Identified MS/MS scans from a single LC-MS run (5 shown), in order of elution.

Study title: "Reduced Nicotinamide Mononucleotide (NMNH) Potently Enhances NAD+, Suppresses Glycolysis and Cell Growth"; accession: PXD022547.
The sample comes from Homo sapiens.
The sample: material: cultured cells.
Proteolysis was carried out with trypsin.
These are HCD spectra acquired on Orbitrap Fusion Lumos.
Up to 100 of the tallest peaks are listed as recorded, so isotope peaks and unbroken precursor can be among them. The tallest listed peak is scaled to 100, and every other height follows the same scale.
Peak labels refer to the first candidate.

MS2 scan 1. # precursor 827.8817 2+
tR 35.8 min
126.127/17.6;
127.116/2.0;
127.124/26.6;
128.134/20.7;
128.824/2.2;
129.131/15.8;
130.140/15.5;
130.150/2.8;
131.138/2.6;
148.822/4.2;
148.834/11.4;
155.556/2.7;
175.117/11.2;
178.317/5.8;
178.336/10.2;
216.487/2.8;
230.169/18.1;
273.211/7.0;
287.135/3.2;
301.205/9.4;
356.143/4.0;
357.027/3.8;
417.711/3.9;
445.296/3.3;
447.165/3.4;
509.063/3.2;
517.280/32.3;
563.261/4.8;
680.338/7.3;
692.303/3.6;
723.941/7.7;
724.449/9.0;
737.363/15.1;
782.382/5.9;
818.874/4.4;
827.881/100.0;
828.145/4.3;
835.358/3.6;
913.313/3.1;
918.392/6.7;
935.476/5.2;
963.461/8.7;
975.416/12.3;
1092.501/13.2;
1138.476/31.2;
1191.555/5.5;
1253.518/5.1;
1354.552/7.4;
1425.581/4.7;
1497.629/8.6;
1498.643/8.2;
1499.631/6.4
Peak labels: [(827.88, "precursor^2"), (517.28, "b3"), (1138.48, "y9"), (127.12, "tag reporter"), (128.13, "tag reporter"), (230.17, "tag ion"), (126.13, "tag reporter"), (129.13, "tag reporter"), (130.14, "tag reporter"), (737.36, "b5"), (1092.50, "b8"), (975.42, "y8"), (175.12, "y1"), (301.21, "b1"), (963.46, "b7"), (1354.55, "y11"), (680.34, "b4"), (273.21, "a1"), (918.39, "y7"), (1191.56, "b9"), (1253.52, "y10"), (563.26, "y4"), (818.87, "precursor-H2O^2"), (356.14, "int PEE"), (692.30, "y5"), (447.17, "y3-NH3"), (287.14, "y2-NH3"), (131.14, "tag reporter")]
Putative peptide: [TMT6plex]-ATDYGPEEVC[Carbamidomethyl]ER, probability 0.99
Monoisotopic mass: 1653.7507 Da; Bond coverage: 9 of 11; Order not shown by the fragments: P6-E7, C10-E11

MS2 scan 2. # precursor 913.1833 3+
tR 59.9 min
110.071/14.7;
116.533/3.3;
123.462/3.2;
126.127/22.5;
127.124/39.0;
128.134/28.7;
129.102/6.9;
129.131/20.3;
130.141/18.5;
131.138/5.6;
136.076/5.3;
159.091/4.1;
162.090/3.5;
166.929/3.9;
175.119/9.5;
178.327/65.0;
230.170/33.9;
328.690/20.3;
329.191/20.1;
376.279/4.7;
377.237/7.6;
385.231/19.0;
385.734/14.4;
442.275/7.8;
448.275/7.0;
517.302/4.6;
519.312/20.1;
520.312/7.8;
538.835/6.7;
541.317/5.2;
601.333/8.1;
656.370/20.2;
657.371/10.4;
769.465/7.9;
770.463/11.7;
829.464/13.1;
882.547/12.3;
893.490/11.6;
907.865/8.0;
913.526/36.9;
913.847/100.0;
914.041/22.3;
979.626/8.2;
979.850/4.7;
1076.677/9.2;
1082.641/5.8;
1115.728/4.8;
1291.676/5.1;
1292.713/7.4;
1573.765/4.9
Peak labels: [(127.12, "tag reporter"), (230.17, "tag ion"), (128.13, "tag reporter"), (126.13, "tag reporter"), (129.13, "tag reporter"), (328.69, "b4^2"), (656.37, "b4"), (519.31, "b3"), (385.23, "b5^2"), (130.14, "tag reporter"), (110.07, "immonium H"), (385.73, "b5^2+i"), (882.55, "b6"), (657.37, "b4+i"), (175.12, "y1"), (601.33, "y5"), (769.47, "b5"), (520.31, "b3+i"), (377.24, "b1"), (448.28, "b2"), (131.14, "tag reporter"), (541.32, "b9^2")]
Putative peptide: [TMT6plex]-FAAHLIAGAPSEGSGALK[TMT6plex]PELSR, probability 0.90
Monoisotopic mass: 2736.5328 Da; Bond coverage: 9 of 22; Order not shown by the fragments: A7-A9, P10-K18, P19-S22

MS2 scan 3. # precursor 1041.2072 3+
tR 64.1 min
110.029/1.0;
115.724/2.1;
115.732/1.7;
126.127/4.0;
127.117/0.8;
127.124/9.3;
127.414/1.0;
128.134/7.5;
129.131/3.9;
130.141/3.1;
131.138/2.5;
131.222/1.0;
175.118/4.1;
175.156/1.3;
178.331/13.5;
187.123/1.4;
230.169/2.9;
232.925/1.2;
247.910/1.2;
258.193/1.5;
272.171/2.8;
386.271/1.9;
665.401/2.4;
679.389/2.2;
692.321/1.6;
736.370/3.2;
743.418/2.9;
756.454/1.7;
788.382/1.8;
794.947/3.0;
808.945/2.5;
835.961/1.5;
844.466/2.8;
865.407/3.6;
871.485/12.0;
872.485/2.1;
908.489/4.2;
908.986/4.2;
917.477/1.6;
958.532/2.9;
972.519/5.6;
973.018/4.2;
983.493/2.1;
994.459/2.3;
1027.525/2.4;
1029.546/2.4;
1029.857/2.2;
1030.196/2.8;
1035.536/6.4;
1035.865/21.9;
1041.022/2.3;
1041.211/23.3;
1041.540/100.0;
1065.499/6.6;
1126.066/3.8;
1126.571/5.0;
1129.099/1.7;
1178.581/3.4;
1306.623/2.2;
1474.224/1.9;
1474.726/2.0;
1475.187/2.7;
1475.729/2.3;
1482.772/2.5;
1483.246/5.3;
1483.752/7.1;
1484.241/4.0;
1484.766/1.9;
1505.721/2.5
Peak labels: [(1041.21, "precursor^3"), (1035.87, "precursor-NH3^3+i"), (871.49, "b5"), (127.12, "tag reporter"), (128.13, "tag reporter"), (1065.50, "y9"), (1035.54, "precursor-NH3^3"), (972.52, "b12^2"), (1126.57, "y17^2+i"), (908.49, "b11^2"), (973.02, "b12^2+i"), (908.99, "b11^2+i"), (175.12, "y1"), (126.13, "tag reporter"), (129.13, "tag reporter"), (1126.07, "y17^2"), (865.41, "y7"), (1178.58, "y10"), (736.37, "y6"), (130.14, "tag reporter"), (743.42, "b8^2"), (230.17, "tag ion"), (844.47, "b10^2"), (808.95, "b9^2"), (1505.72, "y13"), (131.14, "tag reporter"), (994.46, "y8"), (679.39, "b7^2"), (1306.62, "y11"), (872.49, "b5+i"), (1474.73, "b21^2+i"), (1474.22, "b21^2"), (386.27, "b1"), (756.45, "b4"), (1129.10, "b15^2"), (835.96, "b10-NH3^2")]
Putative peptide: [TMT6plex]-RLQEDK[TMT6plex]EQMAQQLAEETQGFQR, probability 0.99
Monoisotopic mass: 3120.6028 Da; Bond coverage: 14 of 21; Order not shown by the fragments: L2-E4, K6-E7, T17-Q21

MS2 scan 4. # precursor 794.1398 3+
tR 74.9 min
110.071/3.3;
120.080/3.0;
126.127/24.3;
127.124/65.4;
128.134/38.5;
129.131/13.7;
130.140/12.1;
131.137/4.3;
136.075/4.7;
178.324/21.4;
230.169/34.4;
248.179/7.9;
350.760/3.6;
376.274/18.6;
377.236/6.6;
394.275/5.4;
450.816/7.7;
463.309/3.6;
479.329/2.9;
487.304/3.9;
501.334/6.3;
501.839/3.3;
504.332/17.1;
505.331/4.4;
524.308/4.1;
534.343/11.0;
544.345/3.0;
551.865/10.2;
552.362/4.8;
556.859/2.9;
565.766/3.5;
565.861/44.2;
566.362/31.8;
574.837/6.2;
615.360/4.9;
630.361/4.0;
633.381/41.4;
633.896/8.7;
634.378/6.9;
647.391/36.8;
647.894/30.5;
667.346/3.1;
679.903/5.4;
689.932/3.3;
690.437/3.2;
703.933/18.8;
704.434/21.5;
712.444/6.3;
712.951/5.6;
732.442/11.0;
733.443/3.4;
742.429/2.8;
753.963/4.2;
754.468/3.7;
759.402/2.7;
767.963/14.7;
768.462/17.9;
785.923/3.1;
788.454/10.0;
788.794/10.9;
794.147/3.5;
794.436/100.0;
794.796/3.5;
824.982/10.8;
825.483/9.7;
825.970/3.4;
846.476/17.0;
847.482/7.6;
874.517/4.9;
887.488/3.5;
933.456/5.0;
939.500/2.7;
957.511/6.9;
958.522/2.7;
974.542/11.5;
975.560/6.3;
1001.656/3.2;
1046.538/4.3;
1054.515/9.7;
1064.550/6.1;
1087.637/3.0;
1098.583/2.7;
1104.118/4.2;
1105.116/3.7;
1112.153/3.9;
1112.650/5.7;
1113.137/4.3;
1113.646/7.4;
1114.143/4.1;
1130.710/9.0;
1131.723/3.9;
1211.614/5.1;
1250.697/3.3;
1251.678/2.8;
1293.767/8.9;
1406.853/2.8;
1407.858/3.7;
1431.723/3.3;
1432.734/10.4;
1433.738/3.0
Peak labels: [(127.12, "tag reporter"), (565.86, "b6^2"), (633.38, "y3"), (128.13, "tag reporter"), (647.39, "b7^2"), (230.17, "tag ion"), (566.36, "b6^2+i"), (647.89, "b7^2+i"), (126.13, "tag reporter"), (704.43, "b8^2+i"), (703.93, "b8^2"), (376.27, "y1"), (768.46, "b9^2+i"), (504.33, "y2"), (846.48, "y5"), (767.96, "b9^2"), (129.13, "tag reporter"), (130.14, "tag reporter"), (974.54, "y6"), (732.44, "y4"), (788.79, "precursor-NH3^3+i"), (824.98, "b10^2"), (788.45, "precursor-NH3^3"), (825.48, "b10^2+i"), (1130.71, "b6"), (1293.77, "b7"), (450.82, "b4^2"), (847.48, "y5+i"), (957.51, "y6-NH3"), (501.33, "b5^2"), (394.28, "b3^2"), (615.36, "y3-H2O"), (874.52, "b11^2"), (136.08, "immonium Y"), (505.33, "y2+i"), (131.14, "tag reporter"), (1131.72, "b6+i"), (487.30, "y2-NH3"), (1407.86, "b8+i"), (350.76, "b2^2"), (733.44, "y4+i"), (501.84, "b5^2+i"), (1250.70, "y8"), (1087.64, "y7"), (556.86, "b6-H2O^2"), (1406.85, "b8"), (958.52, "y6-NH3+i")]
Putative peptide: [TMT6plex]-IK[TMT6plex]SLTEYLQNVEQK[TMT6plex], probability 0.99
Monoisotopic mass: 2379.3982 Da; Bond coverage: 12 of 13; Order not shown by the fragments: I1-K2

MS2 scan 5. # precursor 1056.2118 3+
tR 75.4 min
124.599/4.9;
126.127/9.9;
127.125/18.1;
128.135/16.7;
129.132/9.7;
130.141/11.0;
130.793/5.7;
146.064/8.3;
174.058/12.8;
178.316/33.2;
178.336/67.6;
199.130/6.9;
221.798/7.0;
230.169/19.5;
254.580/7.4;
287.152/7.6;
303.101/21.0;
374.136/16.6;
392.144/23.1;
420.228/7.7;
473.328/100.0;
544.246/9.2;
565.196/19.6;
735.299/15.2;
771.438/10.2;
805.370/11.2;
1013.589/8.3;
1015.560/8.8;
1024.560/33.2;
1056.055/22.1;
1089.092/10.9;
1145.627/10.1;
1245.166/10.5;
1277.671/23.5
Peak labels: [(473.33, "y2"), (1024.56, "y17^2"), (1277.67, "y12"), (392.14, "int EFD"), (303.10, "b2"), (565.20, "b4"), (230.17, "tag ion"), (127.13, "tag reporter"), (128.14, "tag reporter"), (374.14, "int EFD-H2O"), (735.30, "b6"), (174.06, "b1"), (130.14, "tag reporter"), (1089.09, "y18^2"), (1245.17, "y22^2"), (1145.63, "y19^2"), (126.13, "tag reporter"), (129.13, "tag reporter"), (1015.56, "y17-H2O^2"), (146.06, "a1"), (420.23, "y6^2")]
Putative peptide: [Acetyl]-MEFDLGAALEPTSQK[TMT6plex]PGVGAGHGGDPK[TMT6plex], probability 0.90
Monoisotopic mass: 3165.6170 Da; Bond coverage: 11 of 26; Order not shown by the fragments: F3-D4, P11-K15, P16-G21, H22-D25, P26-K27